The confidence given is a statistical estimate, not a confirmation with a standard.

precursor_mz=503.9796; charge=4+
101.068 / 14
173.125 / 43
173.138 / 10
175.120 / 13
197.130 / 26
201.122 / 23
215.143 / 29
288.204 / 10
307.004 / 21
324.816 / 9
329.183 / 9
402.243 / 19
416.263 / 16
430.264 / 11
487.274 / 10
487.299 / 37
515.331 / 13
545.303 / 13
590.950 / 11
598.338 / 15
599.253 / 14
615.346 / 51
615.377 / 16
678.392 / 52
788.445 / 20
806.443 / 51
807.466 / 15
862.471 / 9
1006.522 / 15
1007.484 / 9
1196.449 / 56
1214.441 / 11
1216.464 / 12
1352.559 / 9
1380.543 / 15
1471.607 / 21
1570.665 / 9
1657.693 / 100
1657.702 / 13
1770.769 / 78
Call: EILSVDC(cam)SASNPSQAQLR, carrying a potassium ion in place of a proton (+37.956 Da) at an undetermined site
Match confidence: strong
Protein's organism: Pan troglodytes
What each peak is: 175.12: y1, 288.20: y2, 416.26: y3, 487.30: y4, 1471.61: y13, 1570.67: y14, 1657.70: y15, 1770.77: y16, 598.34: y5-NH3, 1196.45: b11-H2O, 1380.54: b13-H2O, 215.14: a2

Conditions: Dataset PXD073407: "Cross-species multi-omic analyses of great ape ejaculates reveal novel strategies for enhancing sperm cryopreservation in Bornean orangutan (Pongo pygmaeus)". The study covers Pan troglodytes and Pongo pygmaeus. Sample conditions: material: sperm cells. Digestion protease: trypsin. Instrument = Orbitrap Fusion.